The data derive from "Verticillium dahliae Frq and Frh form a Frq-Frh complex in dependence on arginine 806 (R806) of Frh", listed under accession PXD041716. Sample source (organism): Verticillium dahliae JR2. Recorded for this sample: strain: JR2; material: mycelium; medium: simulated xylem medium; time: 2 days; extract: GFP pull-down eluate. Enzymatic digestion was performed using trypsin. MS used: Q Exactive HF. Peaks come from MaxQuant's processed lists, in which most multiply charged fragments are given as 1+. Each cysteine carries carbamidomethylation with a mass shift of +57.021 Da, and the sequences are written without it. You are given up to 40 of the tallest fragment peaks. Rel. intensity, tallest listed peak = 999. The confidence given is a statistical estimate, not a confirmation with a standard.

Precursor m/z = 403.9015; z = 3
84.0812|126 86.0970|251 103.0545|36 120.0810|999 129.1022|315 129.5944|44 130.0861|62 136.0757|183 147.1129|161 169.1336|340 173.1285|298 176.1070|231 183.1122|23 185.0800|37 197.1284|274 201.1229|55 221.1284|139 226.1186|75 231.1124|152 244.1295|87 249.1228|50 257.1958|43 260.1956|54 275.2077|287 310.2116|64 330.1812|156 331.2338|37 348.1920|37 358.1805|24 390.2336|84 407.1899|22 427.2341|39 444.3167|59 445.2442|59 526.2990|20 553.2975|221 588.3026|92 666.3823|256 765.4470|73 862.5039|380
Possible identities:
* FTVPVLYDKK 0.99
Chemical formula: C59H92N12O15 | Error: +1.8 ppm | Explained intensity: 91% | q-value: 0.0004 | Protein: GST C-terminal domain-containing protein (BJF96_g2439, A0A2J8DIH4) | Taxon: Verticillium dahliae | Measured neutral mass: 1208.683 Da
Peak assignments: 120.0810: immonium F, 862.5039: y7, 169.1336: internal VP-28, 129.1022: y1-18, 173.1285: internal TV-28, 275.2077: y2, 197.1284: internal VP, 666.3823: y5, 86.0970: immonium L/I, 553.2975: y4, 136.0757: immonium Y, 147.1129: y1, 330.1812: b3-18, 231.1124: b2-18, 221.1284: a2, 84.0812: immonium K-17, 588.3026: internal PVLYD, 244.1295: internal DK, 390.2336: y3, 765.4470: y6, 310.2116: internal PVL, 130.0861: y1-17, 445.2442: b4, 201.1229: internal TV, 249.1228: b2, 129.5944: y2-17^2, 257.1958: y2-18, 427.2341: b4-18, 348.1920: b3, 183.1122: internal TV-18, 407.1899: internal YDK, 526.2990: b5-18